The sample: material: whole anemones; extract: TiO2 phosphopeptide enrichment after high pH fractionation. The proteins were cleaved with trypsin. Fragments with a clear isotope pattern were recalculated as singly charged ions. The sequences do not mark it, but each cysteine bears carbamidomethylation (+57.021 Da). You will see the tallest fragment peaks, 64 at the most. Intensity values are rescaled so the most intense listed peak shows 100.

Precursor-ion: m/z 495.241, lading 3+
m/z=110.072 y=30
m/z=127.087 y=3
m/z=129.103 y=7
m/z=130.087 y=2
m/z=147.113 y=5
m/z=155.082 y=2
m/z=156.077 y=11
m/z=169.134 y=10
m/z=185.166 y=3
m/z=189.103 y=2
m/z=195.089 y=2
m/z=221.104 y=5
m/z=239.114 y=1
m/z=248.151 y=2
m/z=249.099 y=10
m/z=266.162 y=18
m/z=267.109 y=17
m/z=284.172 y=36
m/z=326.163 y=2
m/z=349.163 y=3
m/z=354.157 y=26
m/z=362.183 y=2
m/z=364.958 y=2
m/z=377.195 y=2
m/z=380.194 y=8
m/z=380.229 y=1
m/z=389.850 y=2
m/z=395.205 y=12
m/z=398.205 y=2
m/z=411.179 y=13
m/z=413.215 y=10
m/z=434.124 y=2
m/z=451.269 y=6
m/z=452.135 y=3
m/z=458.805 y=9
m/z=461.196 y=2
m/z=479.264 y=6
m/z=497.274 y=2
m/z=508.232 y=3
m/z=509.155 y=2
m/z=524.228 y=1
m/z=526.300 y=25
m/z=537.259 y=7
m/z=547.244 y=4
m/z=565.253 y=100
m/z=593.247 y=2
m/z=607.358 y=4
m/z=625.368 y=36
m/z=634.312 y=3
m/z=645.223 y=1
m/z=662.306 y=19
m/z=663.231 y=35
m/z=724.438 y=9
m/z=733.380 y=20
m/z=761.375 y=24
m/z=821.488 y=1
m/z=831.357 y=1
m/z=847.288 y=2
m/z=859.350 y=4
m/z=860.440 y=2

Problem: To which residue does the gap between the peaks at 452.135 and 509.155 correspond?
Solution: Difference 57.020, in line with glycine (G) (residue mass 57.021).

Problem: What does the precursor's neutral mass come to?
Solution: 1482.701 Da, obtained as 3 × (m/z − 1.00728).

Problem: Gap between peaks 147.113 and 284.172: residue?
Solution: Gap: 137.059 | Match: histidine (H) | Residue mass: 137.059

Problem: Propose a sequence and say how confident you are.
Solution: S[Phospho]FHGPGPVVLEHK
P(correct): 0.99

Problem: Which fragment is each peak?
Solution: b6-H3PO4 (565.253) | y2 (284.172) | y5 (625.368) | b6 (663.231) | imm. H (110.072) | b3-H3PO4 (354.157) | y4 (526.300) | b8-H3PO4 (761.375) | b7-H3PO4 (662.306) | y2-H2O (266.162) | EH internal (267.109) | b4-H3PO4 (411.179) | y3-H2O (395.205) | EH-H2O internal (249.099) | y3 (413.215) | y6 (724.438) | LEH internal (380.194) | y1-H2O (129.103) | VLEH internal (479.264) | y1 (147.113) | y5-H2O (607.358) | b8 (859.350) | HGPG internal (349.163) | GP-CO internal (127.087) | b5-H3PO4 (508.232) | b3 (452.135) | b4 (509.155) | GP internal (155.082) | y1-NH3 (130.087) | b3-H2O (434.124) | HG internal (195.089) | LEH-H2O internal (362.183) | b9-H3PO4 (860.440) | a8 (831.357) | y7 (821.488) | EH-CO internal (239.114) | b6-H2O (645.223)

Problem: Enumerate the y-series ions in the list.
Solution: y1, y2, y3, y4, y5, y6 and y7.

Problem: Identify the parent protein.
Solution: Uncharacterized protein (A0A913XAZ0), residues 33 to 45.

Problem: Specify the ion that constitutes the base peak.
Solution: Ion b6-H3PO4 is the peak at m/z 565.253: the first 6 residues (SFHGPG), charge 1+ after loss of phosphoric acid.